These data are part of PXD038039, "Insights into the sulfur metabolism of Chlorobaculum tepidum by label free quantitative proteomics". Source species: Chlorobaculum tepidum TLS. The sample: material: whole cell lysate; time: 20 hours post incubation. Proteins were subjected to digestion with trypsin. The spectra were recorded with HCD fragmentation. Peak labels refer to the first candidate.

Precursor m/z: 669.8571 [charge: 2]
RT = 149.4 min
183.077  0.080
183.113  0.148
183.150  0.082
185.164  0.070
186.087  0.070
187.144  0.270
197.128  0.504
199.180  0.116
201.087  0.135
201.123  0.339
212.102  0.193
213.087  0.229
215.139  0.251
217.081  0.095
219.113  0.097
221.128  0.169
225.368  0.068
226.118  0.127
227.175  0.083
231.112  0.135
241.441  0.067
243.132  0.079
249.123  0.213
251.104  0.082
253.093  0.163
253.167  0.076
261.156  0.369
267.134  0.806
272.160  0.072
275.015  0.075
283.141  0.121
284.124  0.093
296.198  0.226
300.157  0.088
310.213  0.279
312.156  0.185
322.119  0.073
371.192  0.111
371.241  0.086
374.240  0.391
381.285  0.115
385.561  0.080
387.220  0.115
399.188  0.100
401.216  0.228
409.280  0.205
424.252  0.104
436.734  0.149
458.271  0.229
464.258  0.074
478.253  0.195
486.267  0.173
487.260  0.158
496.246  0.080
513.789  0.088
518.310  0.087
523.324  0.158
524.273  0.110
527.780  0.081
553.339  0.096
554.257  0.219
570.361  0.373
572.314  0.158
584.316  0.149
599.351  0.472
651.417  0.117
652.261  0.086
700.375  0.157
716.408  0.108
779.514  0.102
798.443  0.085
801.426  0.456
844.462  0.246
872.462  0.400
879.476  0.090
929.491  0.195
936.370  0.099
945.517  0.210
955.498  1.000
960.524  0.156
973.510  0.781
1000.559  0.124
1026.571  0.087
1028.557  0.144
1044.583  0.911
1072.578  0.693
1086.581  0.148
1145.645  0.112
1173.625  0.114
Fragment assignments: 249.123 -> y2-18, 253.167 -> b2-17, 267.134 -> y2, 272.160 -> internal-ATV, 401.216 -> b6^2, 436.734 -> b7^2, 458.271 -> a4, 478.253 -> b8-18^2, 486.267 -> b4, 487.260 -> b8^2, 599.351 -> b5, 801.426 -> b6, 844.462 -> a7, 872.462 -> b7, 945.517 -> a8, 955.498 -> b8-18, 973.510 -> b8, 1044.583 -> a9, 1072.578 -> b9, 1173.625 -> b10
First choice: LRSELW[Oxidation]ATVTF
Assignment confidence: fairly confident, 90%
Modified residues: oxidation on W6; Molecular formula: C62H95N15O18; Explained intensity: 43%; Backbone bonds with an ion: 7 of 10; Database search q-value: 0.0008; From protein: Uncharacterized protein (CT1804, Q8KBI3); Organism: Chlorobaculum tepidum